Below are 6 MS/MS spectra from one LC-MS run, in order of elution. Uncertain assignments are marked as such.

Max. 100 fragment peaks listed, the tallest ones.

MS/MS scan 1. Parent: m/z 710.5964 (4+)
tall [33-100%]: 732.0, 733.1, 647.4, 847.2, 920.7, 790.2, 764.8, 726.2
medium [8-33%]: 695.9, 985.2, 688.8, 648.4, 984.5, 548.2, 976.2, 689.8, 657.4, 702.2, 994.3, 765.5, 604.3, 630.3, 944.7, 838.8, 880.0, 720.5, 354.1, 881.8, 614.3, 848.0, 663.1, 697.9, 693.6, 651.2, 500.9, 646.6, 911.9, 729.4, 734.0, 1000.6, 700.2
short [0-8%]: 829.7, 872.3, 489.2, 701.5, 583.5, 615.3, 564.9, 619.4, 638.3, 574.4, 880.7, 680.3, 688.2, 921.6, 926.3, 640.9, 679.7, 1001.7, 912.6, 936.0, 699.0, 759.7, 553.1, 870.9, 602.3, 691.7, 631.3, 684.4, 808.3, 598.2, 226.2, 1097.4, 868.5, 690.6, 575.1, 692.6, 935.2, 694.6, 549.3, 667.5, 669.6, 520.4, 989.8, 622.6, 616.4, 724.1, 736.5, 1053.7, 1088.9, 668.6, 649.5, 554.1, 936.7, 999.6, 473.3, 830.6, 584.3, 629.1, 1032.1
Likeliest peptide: (+43.01)-HGYFVPQQFNNPSNPEIHRQTTGK
Conf.: moderate
Identified fragments: 500.9 (b8^2), 548.2 (b4), 549.3 (b4 isotope), 614.3 (y16^3), 647.4 (b5), 648.4 (b5 isotope), 684.4 (y12^2), 732.0 (y19^3), 764.8 (y20^3), 790.2 (y14^2), 847.2 (y15^2), 872.3 (b7), 920.7 (y16^2), 984.5 (y17^2), 1000.6 (b8), 1001.7 (b8 isotope)

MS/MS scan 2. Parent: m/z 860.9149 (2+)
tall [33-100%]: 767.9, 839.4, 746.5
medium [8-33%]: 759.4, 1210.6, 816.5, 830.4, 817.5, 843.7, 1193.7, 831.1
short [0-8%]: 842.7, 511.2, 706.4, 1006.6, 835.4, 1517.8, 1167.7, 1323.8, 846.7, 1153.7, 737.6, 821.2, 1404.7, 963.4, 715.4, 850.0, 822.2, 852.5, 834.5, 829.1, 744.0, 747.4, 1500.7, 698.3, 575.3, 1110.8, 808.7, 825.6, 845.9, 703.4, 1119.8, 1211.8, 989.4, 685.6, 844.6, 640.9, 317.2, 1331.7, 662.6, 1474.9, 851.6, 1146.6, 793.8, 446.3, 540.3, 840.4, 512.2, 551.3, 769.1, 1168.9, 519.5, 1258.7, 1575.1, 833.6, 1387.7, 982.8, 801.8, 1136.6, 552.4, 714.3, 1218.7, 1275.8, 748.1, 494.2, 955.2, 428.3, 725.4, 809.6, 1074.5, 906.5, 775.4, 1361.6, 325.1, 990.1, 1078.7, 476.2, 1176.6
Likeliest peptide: GEPNLGFK(+43.01)EMEEIGK
Conf.: strong
Modified residues: carbamylation on K8; Monoisotopic mass: 1719.8138 Da; Order taken from the database: G1-E2, P3-N4, M10-E12, I13-K15
Identified fragments: 511.2 (b5), 512.2 (b5 isotope), 706.4 (y6), 715.4 (b7), 767.9 (y13^2), 835.4 (y7), 1006.6 (y8), 1153.7 (y9), 1193.7 (y10-17), 1210.6 (y10), 1211.8 (y10 isotope), 1323.8 (y11), 1404.7 (b12)

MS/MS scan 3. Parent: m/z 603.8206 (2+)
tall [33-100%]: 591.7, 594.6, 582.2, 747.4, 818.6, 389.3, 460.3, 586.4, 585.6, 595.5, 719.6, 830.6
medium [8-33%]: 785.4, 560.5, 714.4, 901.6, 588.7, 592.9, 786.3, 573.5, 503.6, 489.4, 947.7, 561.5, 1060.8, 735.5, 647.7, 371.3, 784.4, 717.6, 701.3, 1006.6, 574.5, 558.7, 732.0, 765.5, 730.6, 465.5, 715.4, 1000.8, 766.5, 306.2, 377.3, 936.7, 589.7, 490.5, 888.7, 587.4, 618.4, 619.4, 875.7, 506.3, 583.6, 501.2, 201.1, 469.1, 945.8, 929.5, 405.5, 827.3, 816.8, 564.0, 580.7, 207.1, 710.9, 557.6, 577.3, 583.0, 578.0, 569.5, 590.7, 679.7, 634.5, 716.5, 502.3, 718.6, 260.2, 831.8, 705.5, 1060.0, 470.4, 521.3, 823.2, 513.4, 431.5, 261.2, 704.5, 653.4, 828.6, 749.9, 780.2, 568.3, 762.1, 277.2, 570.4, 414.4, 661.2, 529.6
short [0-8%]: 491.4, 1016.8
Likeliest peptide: (+43.01)-YVAEQIAELK
Conf.: strong
Modified residues: carbamylation on the N-terminus; Monoisotopic mass: 1205.6292 Da; Order taken from the database: none
Identified fragments: 207.1 (b1), 260.2 (y2), 306.2 (b2), 377.3 (b3), 389.3 (y3), 460.3 (y4), 506.3 (b4), 573.5 (y5), 594.6 (precursor-18^2), 634.5 (b5), 747.4 (b6), 818.6 (b7), 830.6 (y7), 831.8 (y7 isotope), 901.6 (y8), 947.7 (b8), 1000.8 (y9), 1060.8 (b9)

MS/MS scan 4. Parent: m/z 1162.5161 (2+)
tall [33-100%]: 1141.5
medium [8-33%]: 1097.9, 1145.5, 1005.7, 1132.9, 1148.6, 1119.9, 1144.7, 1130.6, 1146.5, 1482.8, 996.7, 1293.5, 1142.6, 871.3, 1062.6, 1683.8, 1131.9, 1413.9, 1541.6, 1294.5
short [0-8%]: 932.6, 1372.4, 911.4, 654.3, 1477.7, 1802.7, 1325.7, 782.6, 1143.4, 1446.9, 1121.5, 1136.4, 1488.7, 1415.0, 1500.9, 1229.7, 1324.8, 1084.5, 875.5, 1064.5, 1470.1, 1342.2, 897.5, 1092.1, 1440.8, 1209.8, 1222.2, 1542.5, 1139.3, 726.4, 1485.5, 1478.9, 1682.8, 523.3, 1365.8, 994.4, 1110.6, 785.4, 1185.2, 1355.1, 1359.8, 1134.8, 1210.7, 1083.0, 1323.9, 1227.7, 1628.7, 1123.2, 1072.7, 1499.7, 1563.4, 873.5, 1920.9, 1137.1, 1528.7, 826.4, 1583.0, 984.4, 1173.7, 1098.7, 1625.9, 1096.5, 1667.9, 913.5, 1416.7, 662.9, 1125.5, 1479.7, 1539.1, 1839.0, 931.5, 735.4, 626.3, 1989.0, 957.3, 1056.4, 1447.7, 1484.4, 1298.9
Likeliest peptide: no confident match

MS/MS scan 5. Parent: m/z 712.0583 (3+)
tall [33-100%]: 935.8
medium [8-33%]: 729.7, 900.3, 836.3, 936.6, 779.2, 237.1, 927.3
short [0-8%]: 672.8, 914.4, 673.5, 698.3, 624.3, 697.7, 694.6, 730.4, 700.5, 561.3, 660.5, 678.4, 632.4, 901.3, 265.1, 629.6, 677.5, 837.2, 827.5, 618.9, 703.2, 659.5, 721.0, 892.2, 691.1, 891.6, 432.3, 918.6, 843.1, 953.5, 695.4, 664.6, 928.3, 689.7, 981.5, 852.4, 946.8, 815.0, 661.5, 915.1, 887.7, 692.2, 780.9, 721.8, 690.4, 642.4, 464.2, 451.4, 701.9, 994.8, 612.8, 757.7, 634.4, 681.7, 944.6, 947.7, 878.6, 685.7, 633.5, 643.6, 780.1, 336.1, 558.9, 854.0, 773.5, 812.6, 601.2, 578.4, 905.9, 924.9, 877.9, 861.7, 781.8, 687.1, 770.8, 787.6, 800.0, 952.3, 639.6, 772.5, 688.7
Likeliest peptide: TYAQNVISNAK(+43.01)RLAEALTK
Conf.: moderate
Identified fragments: 237.1 (a2), 265.1 (b2), 432.3 (y4), 561.3 (y5), 629.6 (y11^2), 632.4 (y6), 633.5 (y6 isotope), 672.8 (y12^2), 729.7 (y13^2), 779.2 (y14^2), 836.3 (y15^2), 900.3 (y16^2), 927.3 (y17-17^2), 935.8 (y17^2)

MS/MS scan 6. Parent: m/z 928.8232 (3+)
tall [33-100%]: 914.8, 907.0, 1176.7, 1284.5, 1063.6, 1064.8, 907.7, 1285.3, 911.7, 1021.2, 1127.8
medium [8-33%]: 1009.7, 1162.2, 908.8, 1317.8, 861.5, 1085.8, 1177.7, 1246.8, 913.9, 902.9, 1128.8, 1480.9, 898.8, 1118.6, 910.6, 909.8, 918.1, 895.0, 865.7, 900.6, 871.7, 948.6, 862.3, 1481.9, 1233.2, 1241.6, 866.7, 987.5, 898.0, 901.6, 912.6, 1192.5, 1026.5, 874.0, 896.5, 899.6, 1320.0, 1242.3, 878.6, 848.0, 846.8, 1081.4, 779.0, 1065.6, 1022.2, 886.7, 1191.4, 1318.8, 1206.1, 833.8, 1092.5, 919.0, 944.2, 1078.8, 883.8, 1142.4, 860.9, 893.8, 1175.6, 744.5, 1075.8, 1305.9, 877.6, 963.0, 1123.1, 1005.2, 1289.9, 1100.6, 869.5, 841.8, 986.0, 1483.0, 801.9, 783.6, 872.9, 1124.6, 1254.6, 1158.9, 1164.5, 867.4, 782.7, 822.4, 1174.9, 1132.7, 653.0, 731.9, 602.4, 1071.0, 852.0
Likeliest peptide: (+43.01)-FLNINVSRMQAYKLDAFQVVADAK
Conf.: moderate
Identified fragments: 602.4 (y6), 653.0 (y12^2), 744.5 (b6), 861.5 (b14^2), 877.6 (y8), 948.6 (y9), 987.5 (b8), 1021.2 (y18^2), 1063.6 (y10), 1071.0 (y19^2), 1092.5 (b18^2), 1118.6 (b9), 1127.8 (y20^2), 1176.7 (y11), 1177.7 (y11 isotope), 1191.4 (b20^2), 1246.8 (b10), 1284.5 (b22^2), 1317.8 (b11), 1318.8 (b11 isotope), 1320.0 (b23^2), 1480.9 (b12), 1481.9 (b12 isotope)

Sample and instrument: The sample material stems from Bacillus subtilis subsp. subtilis str. 168. Cells sonicated; optional small-protein enrichment on 8.5 nm pore styrene-divinylbenzene resin; TCEP/iodoacetamide; digestion with trypsin, Lys-C or Arg-C (RapiGest in main experiment); C18 tips; nanoLC C18 20 cm; top20 CID on Orbitrap Elite or top10 HCD on Q Exactive. Digested with trypsin. Fragmented by CID. Fragment m/z values are accurate only to about 0.5.